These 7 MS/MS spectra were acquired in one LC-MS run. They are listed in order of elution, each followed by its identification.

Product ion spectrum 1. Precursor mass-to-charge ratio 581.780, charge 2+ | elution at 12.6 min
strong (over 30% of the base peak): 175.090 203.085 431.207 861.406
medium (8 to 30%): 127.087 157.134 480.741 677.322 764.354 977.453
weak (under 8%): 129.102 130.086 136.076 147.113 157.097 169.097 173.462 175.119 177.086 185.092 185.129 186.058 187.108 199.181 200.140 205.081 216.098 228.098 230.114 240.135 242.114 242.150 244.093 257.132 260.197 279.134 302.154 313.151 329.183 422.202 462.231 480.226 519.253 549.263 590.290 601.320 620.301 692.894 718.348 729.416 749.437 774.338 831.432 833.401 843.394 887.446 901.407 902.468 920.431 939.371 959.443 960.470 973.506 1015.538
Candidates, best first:
- AMVPSGASTGER [99%]
Interpreted peaks:
mz,ion
175.12,y1 +R
462.23,y4 +TGE
549.26,y5 +S
620.30,y6 +A
677.32,y7 +G
764.35,y8 +S
861.41,y9 +P
431.21,y9^2+
960.47,y10 +V
480.74,y10^2+
203.09,b2 +AM
302.15,b3 +V
843.39,y9-H2O
422.20,y9-H2O^2+
175.09,a2
157.10,int. PS-CO
185.09,int. PS
216.10,int. SGA
242.11,int. PSG
313.15,int. PSGA

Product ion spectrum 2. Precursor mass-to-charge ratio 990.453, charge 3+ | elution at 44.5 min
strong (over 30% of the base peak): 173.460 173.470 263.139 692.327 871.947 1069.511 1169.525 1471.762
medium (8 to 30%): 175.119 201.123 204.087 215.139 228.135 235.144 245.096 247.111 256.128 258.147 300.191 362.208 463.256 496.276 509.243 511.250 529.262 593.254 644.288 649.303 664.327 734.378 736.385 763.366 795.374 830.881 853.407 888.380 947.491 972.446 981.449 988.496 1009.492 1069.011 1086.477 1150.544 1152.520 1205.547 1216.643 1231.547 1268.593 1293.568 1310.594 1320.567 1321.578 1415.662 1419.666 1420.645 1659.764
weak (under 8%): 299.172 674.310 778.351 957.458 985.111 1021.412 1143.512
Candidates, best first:
- YVVM(+15.99)SAPSKDDTPM(+15.99)FVC(+57.02)GVNQDSYVK [90%]
Interpreted peaks:
mz,ion
496.28,y4
853.41,y7 +NQD
1009.49,y9 +GV
1169.53,y10 +C(+57.02)
1268.59,y11 +V
1415.66,y12 +F
1659.76,y14 +PM(+15.99)
263.14,b2 +YV
362.21,b3 +V
509.24,b4 +M(+15.99)
1310.59,b12
1143.51,y20-NH3^2+
649.30,b6-H2O
1293.57,b12-NH3
235.14,a2
256.13,int. SAP
644.29,int. PSKDDT

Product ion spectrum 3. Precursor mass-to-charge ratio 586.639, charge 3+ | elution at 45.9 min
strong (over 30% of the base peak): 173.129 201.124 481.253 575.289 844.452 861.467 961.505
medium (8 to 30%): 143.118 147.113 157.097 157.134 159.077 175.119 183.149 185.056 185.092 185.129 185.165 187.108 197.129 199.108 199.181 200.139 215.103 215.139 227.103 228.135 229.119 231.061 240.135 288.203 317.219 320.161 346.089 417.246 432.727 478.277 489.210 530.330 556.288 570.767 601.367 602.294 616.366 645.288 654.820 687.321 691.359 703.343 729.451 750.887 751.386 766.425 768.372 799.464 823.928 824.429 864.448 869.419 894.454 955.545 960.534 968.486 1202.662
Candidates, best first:
- ASVPSGASTGVNEALELR [90%]
Interpreted peaks:
mz,ion
175.12,y1 +R
288.20,y2 +L
417.25,y3 +E
530.33,y4 +L
601.37,y5 +A
844.45,y7 +NE
750.89,y15^2+
159.08,b2 +AS
240.14,b3-H2O
751.39,y15^2+ isotope

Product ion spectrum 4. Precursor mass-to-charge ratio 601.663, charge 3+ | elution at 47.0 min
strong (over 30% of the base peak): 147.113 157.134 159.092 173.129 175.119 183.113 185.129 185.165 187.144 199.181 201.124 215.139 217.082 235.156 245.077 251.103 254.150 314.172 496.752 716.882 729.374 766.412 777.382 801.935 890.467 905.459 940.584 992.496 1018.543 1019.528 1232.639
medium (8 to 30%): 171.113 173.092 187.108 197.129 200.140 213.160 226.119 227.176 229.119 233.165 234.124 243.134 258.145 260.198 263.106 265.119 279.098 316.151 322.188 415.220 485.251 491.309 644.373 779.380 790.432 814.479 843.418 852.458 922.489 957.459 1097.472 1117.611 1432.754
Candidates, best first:
- VTAVSIDVIDEEGLSKK [99%]
Interpreted peaks:
mz,ion
147.11,y1 +K
790.43,y7
905.46,y8 +D
1018.54,y9 +I
1117.61,y10 +V
1232.64,y11 +D
1432.75,y13 +SI
716.88,y13^2+
766.41,y14^2+ +V
801.94,y15^2+ +A
852.46,y16^2+ +T
201.12,b2 +VT
183.11,b2-H2O
254.15,b3-H2O
173.13,a2
258.15,int. AVS
316.15,int. SID
415.22,int. VSID

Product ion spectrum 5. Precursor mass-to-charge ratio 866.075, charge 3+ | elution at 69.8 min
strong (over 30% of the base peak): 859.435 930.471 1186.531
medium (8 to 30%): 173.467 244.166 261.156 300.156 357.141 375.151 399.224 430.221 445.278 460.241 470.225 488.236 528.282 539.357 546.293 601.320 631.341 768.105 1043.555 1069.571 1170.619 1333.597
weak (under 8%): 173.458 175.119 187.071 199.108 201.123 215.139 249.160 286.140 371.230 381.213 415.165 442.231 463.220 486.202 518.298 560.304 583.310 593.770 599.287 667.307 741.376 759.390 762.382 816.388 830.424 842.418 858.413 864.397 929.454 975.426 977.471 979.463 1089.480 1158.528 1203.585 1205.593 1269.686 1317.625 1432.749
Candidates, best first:
- ASDTIISAASC(+57.02)TTNC(+57.02)LAPMADALNK [99%]
Interpreted peaks:
mz,ion
261.16,y2 +NK
445.28,y4 +AL
560.30,y5 +D
631.34,y6 +A
762.38,y7 +M
859.44,y8 +P
430.22,y8^2+
930.47,y9 +A
1043.56,y10 +L
1203.59,y11 +C(+57.02)
1317.63,y12 +N
375.15,b4
488.24,b5 +I
601.32,b6 +I
759.39,b8 +SA
830.42,b9 +A
357.14,b4-H2O
470.23,b5-H2O
583.31,b6-H2O
741.38,b8-H2O
460.24,a5
187.07,int. AD
201.12,int. IS
215.14,int. TI
300.16,int. DAL
415.17,int. PMAD
486.20,int. PMADA
599.29,int. PMADAL

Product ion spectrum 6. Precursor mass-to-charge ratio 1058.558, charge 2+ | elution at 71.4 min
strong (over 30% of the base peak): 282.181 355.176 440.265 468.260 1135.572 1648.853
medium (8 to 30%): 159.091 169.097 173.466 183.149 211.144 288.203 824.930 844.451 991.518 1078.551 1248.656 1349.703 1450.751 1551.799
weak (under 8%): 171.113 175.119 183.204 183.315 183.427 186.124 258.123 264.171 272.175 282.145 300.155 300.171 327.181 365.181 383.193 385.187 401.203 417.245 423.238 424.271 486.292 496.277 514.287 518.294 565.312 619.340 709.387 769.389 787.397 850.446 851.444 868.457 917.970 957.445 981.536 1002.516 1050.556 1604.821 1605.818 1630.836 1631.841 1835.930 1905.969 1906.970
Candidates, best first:
- LPAWPTTTIGSFPQTTEIR [99%]
Interpreted peaks:
mz,ion
175.12,y1 +R
288.20,y2 +I
417.25,y3 +E
518.29,y4 +T
619.34,y5 +T
844.45,y7 +PQ
991.52,y8 +F
1078.55,y9 +S
1135.57,y10 +G
1248.66,y11 +I
1349.70,y12 +T
1450.75,y13 +T
1551.80,y14 +T
1648.85,y15 +P
824.93,y15^2+
917.97,y16^2+ +W
1905.97,y17 +A
211.14,b2 +LP
282.18,b3 +A
468.26,b4 +W
565.31,b5 +P
868.46,b8 +TTT
981.54,b9 +I
1630.84,y15-H2O
264.17,b3-H2O
850.45,b8-H2O
183.15,a2
440.27,a4
169.10,int. PA
171.11,int. IG
258.12,int. AW
282.15,int. PTT-H2O
300.16,int. PTT
355.18,int. PAW
385.19,int. WPT
401.20,int. PTTT
514.29,int. PTTTI
159.09,imm W
1631.84,y15-H2O isotope
1906.97,y17 isotope

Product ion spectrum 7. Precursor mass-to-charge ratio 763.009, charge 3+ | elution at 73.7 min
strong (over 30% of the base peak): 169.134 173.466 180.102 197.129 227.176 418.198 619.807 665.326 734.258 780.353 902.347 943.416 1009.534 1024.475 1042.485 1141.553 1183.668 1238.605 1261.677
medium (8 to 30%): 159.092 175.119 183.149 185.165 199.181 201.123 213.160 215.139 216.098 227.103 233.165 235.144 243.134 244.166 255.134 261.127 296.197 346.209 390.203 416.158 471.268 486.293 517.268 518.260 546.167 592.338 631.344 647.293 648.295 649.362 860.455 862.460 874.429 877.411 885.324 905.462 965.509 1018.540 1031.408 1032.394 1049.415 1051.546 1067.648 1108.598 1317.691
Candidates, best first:
- C(+57.02)WTDNGPAFPVVYDFGDAQK [99%]
Interpreted peaks:
mz,ion
346.21,y3 +AQK
518.26,y5 +GD
665.33,y6 +F
780.35,y7 +D
943.42,y8 +Y
1042.49,y9 +V
1141.55,y10 +V
1238.61,y11 +P
619.81,y11^2+
734.26,b6
902.35,b8 +PA
1049.42,b9 +F
648.30,y6-NH3
1024.48,y9-H2O
885.32,b8-NH3
1031.41,b9-H2O
1032.39,b9-NH3
169.13,int. PV-CO
197.13,int. PV
296.20,int. PVV
159.09,imm W

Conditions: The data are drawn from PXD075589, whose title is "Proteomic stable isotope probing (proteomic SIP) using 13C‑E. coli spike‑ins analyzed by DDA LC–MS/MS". Conditions of this sample: organism: mouse gut microbiome with Escherichia coli spike-in; material: feces peptides spiked with E. coli peptides; treatment: 13C-labeled E. coli peptide spike-in; dose: 2 atom% 13C. Protease: trypsin. Peptides were fragmented with HCD and the spectra were recorded on Orbitrap Fusion.